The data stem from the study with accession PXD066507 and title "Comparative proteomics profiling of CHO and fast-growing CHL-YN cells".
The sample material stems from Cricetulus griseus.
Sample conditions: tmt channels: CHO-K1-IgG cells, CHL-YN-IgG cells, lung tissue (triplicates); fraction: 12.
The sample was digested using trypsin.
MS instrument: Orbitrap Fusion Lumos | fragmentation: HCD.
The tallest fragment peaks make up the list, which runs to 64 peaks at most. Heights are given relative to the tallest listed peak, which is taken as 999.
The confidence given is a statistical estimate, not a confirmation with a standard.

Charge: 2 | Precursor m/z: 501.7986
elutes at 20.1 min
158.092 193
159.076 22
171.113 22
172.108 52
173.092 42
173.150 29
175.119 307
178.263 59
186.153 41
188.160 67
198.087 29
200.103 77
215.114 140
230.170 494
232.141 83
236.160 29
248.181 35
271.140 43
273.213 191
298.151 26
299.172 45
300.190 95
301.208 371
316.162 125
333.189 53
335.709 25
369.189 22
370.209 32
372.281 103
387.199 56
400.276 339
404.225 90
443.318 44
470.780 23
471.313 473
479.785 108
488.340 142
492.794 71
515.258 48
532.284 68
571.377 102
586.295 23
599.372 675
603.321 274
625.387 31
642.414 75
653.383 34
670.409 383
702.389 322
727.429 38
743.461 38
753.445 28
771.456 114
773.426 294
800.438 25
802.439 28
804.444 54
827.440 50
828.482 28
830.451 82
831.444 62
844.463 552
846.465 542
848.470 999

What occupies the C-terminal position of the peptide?
R, that is, arginine.

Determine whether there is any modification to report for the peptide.
Yes, the peptide carries a TMT 6/10/11-plex tag on the N-terminus.

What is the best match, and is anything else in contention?
[TMT6plex]-AVAQATGR, almost certain

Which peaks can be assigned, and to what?
158.092 (y1-NH3) | 159.076 (int. TG) | 171.113 (int. VA) | 172.108 (int. AQ-CO) | 173.092 (int. AT) | 175.119 (y1) | 200.103 (int. AQ) | 215.114 (y2-NH3) | 230.170 (tag ion) | 232.141 (y2) | 271.140 (int. AQA) | 273.213 (a1) | 299.172 (int. VAQ) | 301.208 (b1) | 316.162 (y3-NH3) | 333.189 (y3) | 370.209 (int. VAQA) | 372.281 (a2) | 387.199 (y4-NH3) | 400.276 (b2) | 404.225 (y4) | 443.318 (a3) | 471.313 (b3) | 492.794 (prec-H2O(2+)) | 515.258 (y5-NH3) | 532.284 (y5) | 571.377 (a4) | 586.295 (y6-NH3) | 599.372 (b4) | 603.321 (y6) | 642.414 (a5) | 653.383 (b5-NH3) | 670.409 (b5) | 702.389 (y7) | 743.461 (a6) | 753.445 (b6-H2O) | 771.456 (b6) | 828.482 (b7)